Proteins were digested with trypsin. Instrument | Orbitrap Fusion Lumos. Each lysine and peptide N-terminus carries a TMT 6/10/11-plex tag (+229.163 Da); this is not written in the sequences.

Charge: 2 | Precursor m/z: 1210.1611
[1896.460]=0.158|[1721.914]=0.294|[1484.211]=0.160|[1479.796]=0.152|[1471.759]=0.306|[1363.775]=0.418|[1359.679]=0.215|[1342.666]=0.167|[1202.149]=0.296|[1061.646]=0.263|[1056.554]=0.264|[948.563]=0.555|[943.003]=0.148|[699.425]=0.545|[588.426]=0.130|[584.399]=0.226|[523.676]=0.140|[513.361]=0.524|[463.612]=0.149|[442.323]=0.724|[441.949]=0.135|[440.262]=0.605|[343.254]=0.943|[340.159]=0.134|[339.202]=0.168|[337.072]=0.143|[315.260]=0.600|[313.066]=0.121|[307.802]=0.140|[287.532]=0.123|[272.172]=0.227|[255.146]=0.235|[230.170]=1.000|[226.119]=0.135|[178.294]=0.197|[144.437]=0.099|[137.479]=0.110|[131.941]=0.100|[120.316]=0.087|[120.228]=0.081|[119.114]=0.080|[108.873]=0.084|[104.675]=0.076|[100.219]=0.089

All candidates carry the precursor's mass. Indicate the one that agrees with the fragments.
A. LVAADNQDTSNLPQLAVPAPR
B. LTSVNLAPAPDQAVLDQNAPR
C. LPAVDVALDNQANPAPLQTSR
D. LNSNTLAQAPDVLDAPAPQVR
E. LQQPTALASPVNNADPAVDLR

LVAADNQDTSNLPQLAVPAPR (A). Matches (b and y ions) = 12 for A, 2 for B, 1 for C, 1 for D and 1 for E.

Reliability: almost certain, 99%
Peak identities:
226.119: int. PQ
230.170: intact tag
255.146: y2-NH3
272.172: y2
315.260: a1
339.202: int. LPQ
343.254: b1
440.262: y4
442.323: b2
513.361: b3
584.399: b4
699.425: b5
948.563: y9
1056.554: b8
1061.646: y10
1363.775: y13
1471.759: b12